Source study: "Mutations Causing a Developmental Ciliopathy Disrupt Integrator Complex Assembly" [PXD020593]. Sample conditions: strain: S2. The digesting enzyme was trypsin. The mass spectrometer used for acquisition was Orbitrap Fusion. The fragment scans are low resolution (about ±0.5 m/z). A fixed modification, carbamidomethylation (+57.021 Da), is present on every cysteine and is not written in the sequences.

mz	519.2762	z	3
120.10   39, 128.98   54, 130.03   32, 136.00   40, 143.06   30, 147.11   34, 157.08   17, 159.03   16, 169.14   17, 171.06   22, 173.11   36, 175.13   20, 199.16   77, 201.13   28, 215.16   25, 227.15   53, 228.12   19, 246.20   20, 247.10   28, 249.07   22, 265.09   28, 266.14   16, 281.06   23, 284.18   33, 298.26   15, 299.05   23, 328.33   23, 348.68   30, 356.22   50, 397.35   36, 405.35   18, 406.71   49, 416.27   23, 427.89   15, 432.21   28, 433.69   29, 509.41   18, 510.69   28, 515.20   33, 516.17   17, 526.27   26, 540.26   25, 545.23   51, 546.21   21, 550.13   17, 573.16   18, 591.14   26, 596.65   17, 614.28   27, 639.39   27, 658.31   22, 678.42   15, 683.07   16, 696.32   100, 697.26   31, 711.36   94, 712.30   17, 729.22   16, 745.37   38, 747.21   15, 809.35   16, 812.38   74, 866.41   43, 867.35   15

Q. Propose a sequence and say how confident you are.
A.
#1 M[+15.9949]TDLGGVGLGLELHK, probability 99%

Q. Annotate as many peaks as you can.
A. 696.32 -> y6; 199.16 -> y3^2+; 866.41 -> y8; 120.10 -> a1; 397.35 -> y3; 147.11 -> y1; 284.18 -> y2; 697.26 -> y6 iso1; 348.68 -> y6^2+; 433.69 -> y8^2+; 639.39 -> y5; 591.14 -> b6; 526.27 -> y4; 540.26 -> y11^2+; 249.07 -> b2; 573.16 -> b6-H2O; 405.35 -> y7^2+; 809.35 -> y7; 867.35 -> y8 iso1; 747.21 -> b8; 678.42 -> y6-H2O

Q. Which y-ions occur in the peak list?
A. y1, y2, y3, y4, y5, y6, y7, y8 and y11.

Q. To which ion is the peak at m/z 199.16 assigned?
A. Ion: y3^2+. m/z: 199.16. Corresponds to the last 3 residues (LHK), charge 2+.